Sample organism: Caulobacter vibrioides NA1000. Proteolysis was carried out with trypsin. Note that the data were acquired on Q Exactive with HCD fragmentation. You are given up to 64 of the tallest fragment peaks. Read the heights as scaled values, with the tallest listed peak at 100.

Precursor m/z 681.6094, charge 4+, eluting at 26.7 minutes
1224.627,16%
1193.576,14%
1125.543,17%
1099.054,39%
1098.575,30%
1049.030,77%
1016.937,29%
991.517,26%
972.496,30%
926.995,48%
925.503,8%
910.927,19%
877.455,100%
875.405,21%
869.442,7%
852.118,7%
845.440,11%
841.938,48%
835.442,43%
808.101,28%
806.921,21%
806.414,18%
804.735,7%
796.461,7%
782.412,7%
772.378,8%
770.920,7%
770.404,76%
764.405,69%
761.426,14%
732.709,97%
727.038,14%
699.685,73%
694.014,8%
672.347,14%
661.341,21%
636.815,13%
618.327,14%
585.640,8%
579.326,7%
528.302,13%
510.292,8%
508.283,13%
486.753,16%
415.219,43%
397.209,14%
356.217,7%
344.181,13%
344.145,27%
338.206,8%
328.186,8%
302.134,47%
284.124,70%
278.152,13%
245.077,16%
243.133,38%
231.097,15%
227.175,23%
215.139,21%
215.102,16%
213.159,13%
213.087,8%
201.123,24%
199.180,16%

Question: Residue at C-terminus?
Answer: R, arginine.

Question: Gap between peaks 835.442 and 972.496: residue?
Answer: The separation is 137.054, consistent with histidine (H) at residue mass 137.059.

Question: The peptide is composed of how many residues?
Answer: The peptide is 26 residues long.

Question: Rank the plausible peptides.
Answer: ATELLVDEVAAARLPSDHAGQAFSVR
Assignment confidence: firm

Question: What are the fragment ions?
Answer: 877.455 y17++, 732.709 y21+++, 1049.030 y20++, 770.404 y22+++, 699.685 y20+++, 284.124 b3-H2O+, 764.405 y7+, 841.938 y16++, 926.995 y18++, 302.134 b3+, 835.442 y8+, 415.219 b4+, 243.133 EL internal, 972.496 y9+, 1098.575 y21++, 808.101 y23+++, 344.145 VDE internal, 991.517 y19++, 227.175 LL internal, 661.341 y19+++, 806.921 y15++ isotope, 215.139 EL-CO internal, 806.414 y15++, 199.180 LL-CO internal, 486.753 y9++, 245.077 DE internal, 215.102 VD internal, 231.097 TE internal, 397.209 b4-H2O+, 618.327 y18+++, 528.302 b5+, 213.159 LV internal, 344.181 TEL internal, 508.283 y4+, 328.186 LVD internal, 338.206 ELL-H2O internal, 510.292 b5-H2O+, 213.087 TE-H2O internal, 356.217 ELL internal, 579.326 y5+